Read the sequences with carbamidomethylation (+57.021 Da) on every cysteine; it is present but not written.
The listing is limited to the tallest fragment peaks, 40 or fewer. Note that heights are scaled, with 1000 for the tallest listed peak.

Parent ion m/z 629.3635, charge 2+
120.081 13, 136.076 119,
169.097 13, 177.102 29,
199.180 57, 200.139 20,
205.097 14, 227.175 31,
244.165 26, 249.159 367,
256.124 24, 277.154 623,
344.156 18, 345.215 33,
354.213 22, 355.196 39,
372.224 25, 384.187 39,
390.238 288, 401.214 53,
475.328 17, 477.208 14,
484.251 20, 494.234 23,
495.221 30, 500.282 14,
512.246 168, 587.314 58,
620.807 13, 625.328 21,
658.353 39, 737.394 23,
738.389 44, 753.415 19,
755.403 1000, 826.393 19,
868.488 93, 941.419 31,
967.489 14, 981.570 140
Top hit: YILIPASQQPK
P(correct): 0.99
Precursor error: -0.3 ppm; Cleavages seen: 8 of 10; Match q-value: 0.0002; Order taken from the database: Y1-I2, P10-K11
Peaks accounted for: {"y7+": 755.403, "b2+": 277.154, "a2+": 249.159, "b3+": 390.238, "int(PASQQ)": 512.246, "y9+": 981.570, "imm. Y": 136.076, "y8+": 868.488, "y5+": 587.314, "int(IL-CO)": 199.180, "y3-NH3+": 355.196, "int(PASQ)": 384.187, "y6+": 658.353, "int(IL)": 227.175, "y2+": 244.165, "y3+": 372.224, "y7-H2O+": 737.394, "y3-H2O+": 354.213, "int(SQQ)": 344.156, "y4+": 500.282, "int(PA)": 169.097}

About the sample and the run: The sample: material: cells. Digestion of the proteins employed trypsin. The measurements were made on Orbitrap Fusion Lumos.